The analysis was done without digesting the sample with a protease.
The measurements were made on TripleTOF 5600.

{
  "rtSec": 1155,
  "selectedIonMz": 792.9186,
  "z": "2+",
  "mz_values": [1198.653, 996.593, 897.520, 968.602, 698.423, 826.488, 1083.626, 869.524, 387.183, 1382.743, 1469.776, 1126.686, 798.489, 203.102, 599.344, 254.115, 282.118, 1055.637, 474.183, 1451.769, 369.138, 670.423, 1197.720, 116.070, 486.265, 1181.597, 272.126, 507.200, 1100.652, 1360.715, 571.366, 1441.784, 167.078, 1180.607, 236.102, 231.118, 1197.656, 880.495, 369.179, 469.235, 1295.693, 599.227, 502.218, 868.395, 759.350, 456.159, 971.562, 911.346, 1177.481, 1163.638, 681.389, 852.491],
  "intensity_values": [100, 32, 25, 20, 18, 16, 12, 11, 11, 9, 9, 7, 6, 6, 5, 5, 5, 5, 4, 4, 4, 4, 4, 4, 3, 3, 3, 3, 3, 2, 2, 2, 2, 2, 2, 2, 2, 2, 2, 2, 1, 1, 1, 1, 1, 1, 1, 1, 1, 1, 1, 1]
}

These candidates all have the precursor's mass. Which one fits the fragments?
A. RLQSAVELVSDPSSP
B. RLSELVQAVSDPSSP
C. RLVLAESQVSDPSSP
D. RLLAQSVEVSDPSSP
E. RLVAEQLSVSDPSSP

B
b and y ions matched in the spectrum: 11 for A, 16 for B, 11 for C, 11 for D and 11 for E.

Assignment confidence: confident
Peak identities:
ion	m/z
y1	116.070
y2	203.102
y3-H2O	272.126
y4-H2O	369.179
y4	387.183
b4-NH3	469.235
b4	486.265
y5	502.218
a5	571.366
b5	599.344
a6	670.423
b6-NH3	681.389
b6	698.423
y8	759.350
a7	798.489
b7	826.488
a8	869.524
b8-NH3	880.495
b8	897.520
a9	968.602
b9	996.593
a10	1055.637
b10	1083.626
b11-H2O	1180.607
b11-NH3	1181.597
b11	1198.653
b12	1295.693
b13	1382.743
a14	1441.784
b14-H2O	1451.769
b14	1469.776